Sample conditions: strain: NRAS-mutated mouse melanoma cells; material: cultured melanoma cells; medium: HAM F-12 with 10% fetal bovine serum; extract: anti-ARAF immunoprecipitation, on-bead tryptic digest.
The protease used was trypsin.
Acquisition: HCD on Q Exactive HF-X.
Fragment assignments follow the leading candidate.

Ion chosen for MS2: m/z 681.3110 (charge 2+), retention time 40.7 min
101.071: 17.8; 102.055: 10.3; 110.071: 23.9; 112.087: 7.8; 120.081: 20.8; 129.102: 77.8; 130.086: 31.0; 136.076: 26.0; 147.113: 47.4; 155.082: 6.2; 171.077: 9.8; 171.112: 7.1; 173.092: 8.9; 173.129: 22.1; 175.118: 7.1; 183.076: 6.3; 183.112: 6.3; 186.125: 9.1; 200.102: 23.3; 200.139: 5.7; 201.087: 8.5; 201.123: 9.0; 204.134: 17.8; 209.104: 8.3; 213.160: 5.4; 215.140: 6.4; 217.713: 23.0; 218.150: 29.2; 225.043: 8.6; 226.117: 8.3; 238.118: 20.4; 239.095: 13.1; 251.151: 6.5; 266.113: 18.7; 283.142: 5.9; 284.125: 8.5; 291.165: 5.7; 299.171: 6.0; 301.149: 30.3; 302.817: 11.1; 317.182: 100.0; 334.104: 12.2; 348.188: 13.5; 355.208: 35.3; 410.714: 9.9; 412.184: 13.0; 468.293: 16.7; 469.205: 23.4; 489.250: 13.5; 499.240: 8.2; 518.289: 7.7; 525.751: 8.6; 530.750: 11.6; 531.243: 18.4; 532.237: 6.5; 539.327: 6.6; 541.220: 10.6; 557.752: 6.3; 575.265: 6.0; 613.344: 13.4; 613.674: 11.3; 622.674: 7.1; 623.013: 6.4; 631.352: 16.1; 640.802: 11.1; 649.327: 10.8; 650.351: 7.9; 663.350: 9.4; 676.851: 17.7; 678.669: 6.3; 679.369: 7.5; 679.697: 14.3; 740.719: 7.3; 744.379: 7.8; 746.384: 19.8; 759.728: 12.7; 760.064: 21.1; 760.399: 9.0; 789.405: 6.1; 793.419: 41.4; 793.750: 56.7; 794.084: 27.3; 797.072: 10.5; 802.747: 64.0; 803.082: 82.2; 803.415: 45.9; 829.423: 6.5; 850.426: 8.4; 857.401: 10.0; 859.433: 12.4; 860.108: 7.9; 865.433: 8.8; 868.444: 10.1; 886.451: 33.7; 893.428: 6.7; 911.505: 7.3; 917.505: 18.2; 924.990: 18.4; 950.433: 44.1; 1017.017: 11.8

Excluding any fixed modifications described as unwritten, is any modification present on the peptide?
Yep: cyclisation to pyroglutamate on the N-terminus and oxidation on M6.

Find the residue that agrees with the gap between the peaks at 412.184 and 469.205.
Difference 57.021, in line with glycine (G) (residue mass 57.021).

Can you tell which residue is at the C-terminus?
K = lysine.

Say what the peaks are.
101.071	Q immonium
110.071	H immonium
129.102	y1-H2O
130.086	y1-NH3
136.076	Y immonium
147.113	y1
200.139	y2-H2O
201.123	y2-NH3
218.150	y2
266.113	b3-H2O
283.142	internal-TAQ-H2O
284.125	b3
301.149	internal-TAQ
355.208	y3
412.184	b4
468.293	y4
469.205	b5
530.750	y9-H2O 2+
531.243	y9-NH3 2+
575.265	y10 2+
631.352	y5
746.384	y6
829.423	y7-CH4SO
893.428	y7
950.433	y8

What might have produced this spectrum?
(-17.03)-QTAQGM(+15.99)DYLHAK - confident

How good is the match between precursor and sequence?
Theoretical m/z 681.3114; mass error -0.5 ppm.

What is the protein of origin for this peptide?
Serine/threonine-protein kinase A-Raf (Araf, P04627), residues 410 to 421 (not unique: other genes encoding it, 2).

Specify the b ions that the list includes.
b3, b4 and b5.